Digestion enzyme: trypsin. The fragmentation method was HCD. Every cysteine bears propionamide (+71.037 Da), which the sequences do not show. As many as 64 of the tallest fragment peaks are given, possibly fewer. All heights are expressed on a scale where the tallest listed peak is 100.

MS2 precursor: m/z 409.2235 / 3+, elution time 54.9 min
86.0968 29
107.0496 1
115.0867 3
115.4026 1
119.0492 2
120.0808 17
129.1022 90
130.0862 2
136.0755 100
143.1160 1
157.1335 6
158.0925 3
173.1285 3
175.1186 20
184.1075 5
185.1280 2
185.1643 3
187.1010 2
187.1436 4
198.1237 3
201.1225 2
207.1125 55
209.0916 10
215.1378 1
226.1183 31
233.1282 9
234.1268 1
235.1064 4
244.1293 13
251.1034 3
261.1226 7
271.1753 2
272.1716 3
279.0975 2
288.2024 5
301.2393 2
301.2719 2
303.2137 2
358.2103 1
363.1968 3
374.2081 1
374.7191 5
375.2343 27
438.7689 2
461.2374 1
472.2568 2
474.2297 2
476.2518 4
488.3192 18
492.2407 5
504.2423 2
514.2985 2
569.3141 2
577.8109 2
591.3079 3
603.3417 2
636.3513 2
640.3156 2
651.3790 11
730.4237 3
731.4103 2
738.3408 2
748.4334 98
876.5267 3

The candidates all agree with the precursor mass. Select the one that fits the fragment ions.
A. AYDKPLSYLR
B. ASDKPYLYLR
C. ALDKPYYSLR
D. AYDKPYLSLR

Choice D (AYDKPYLSLR). Counting the matched b and y ions gives 9 for A, 3 for B, 5 for C and 12 for D.

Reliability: 99%
Fragment ions:
86.10 → imm(L/I)
136.08 → imm(Y)
158.09 → y1-NH3
173.13 → int LS-CO
175.12 → y1
201.12 → int LS
207.11 → a2
233.13 → int PY-CO
235.11 → b2
244.13 → int DK
251.10 → int YD-CO
261.12 → int PY
271.18 → y2-NH3
279.10 → int YD
288.20 → y2
358.21 → y3-NH3
374.21 → int PYL
374.72 → y6 2+
375.23 → y3
438.77 → y7 2+
461.24 → int PYLS
488.32 → y4
504.24 → int YDKP
577.81 → y9 2+
651.38 → y5
730.42 → y6-H2O
731.41 → y6-NH3
738.34 → b6
748.43 → y6
876.53 → y7